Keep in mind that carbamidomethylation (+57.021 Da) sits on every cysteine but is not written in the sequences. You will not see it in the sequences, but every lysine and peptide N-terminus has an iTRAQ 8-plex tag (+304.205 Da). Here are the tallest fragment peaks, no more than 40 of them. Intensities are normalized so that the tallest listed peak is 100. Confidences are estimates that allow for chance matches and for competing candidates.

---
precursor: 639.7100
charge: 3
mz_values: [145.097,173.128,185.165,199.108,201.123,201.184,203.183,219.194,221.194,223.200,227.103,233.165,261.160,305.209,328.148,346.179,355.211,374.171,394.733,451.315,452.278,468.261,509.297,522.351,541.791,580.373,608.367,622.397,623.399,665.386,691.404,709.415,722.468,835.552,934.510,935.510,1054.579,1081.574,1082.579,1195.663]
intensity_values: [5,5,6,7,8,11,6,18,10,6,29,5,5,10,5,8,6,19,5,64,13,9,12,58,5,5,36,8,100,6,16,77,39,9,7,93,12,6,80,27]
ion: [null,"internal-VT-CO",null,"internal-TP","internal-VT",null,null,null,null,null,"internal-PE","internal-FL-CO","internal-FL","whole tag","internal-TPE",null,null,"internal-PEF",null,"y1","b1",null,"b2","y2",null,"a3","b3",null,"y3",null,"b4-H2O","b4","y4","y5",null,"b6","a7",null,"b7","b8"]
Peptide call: FGVTPEFLVTAK
How sure: 0.99
Formula: C77[13C]14H145N19[15N]2O23; Mass error: -7.9 ppm; Intensity explained: 86%; Bond coverage: 10 of 11; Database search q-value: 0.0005; Protein: glutamate synthase (ferredoxin) (PHATRDRAFT_56605, B7FPU3); Residues: 1085-1096; Residues whose order the peaks leave open: P5-E6

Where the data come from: Derived from Phaeodactylum tricornutum. Experimental condition: material: cells. Digestion: trypsin. Instrument used: LTQ Orbitrap Velos.